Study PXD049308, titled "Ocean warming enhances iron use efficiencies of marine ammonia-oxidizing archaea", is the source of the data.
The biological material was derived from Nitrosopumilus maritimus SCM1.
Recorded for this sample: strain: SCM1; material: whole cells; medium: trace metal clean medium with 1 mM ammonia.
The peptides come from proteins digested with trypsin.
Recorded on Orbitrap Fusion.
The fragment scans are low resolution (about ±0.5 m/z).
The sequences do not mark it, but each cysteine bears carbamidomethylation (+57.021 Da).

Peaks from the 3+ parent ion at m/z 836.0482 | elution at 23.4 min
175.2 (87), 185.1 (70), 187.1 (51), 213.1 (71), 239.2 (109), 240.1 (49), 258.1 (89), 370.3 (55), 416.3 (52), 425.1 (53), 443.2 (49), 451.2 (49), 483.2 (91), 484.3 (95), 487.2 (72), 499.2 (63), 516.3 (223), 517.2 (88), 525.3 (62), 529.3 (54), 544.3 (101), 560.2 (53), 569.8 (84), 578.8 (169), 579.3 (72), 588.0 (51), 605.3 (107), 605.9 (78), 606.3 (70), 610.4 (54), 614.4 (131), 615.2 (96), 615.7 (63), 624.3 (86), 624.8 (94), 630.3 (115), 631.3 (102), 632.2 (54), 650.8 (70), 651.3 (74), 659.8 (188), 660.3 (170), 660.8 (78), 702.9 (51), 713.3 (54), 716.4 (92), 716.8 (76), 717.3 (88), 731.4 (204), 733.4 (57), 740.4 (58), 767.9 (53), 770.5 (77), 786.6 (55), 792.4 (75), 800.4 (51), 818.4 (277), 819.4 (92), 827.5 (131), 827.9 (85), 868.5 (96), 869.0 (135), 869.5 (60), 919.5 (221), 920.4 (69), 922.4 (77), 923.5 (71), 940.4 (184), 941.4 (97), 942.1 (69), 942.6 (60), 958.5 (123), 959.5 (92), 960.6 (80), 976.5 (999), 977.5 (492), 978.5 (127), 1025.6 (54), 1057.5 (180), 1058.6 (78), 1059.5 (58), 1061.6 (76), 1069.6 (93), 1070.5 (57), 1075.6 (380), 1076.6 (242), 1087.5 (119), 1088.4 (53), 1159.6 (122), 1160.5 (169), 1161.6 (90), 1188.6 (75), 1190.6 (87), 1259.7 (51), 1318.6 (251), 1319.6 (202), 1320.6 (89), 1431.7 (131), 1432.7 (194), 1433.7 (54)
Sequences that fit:
1. DAAQAGHSTTFCAIVGTSTNPEDR (confident, 99%)
Chemical formula: C102H160N32O40S
Monoisotopic mass: 2505.1190 Da
Mass error: +1.5 ppm
Share of listed intensity explained: 55%
Backbone bonds with an ion: 16 of 23
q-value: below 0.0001
From protein: Haloacid dehalogenase domain protein hydrolase (Nmar_1556, A9A5X4)
Measured neutral mass: 2505.123 Da
Annotated peaks:
m/z 175.2: y1
m/z 516.3: y4
m/z 630.3: y5
m/z 731.4: y6
m/z 818.4: y7
m/z 919.5: y8
m/z 976.5: y9
m/z 1075.6: y10
m/z 1188.6: y11
m/z 1259.7: y12
m/z 1025.6: y19++
m/z 1160.5: y22++
m/z 187.1: b2
m/z 258.1: b3
m/z 651.3: b7
m/z 940.4: b10
m/z 1087.5: b11
m/z 544.3: b11++
m/z 624.3: b12++
m/z 1318.6: b13
m/z 659.8: b13++
m/z 1431.7: b14
m/z 716.4: b14++
m/z 713.3: y6-H2O
m/z 800.4: y7-H2O
m/z 958.5: y9-H2O
m/z 1057.5: y10-H2O
m/z 922.4: b10-H2O
m/z 1069.6: b11-H2O
m/z 650.8: b13-H2O++
m/z 517.2: y4 iso1
m/z 819.4: y7 iso1
m/z 920.4: y8 iso1
m/z 941.4: b10 iso1
m/z 977.5: y9 iso1
m/z 1076.6: y10 iso1
m/z 1088.4: b11 iso1
m/z 1319.6: b13 iso1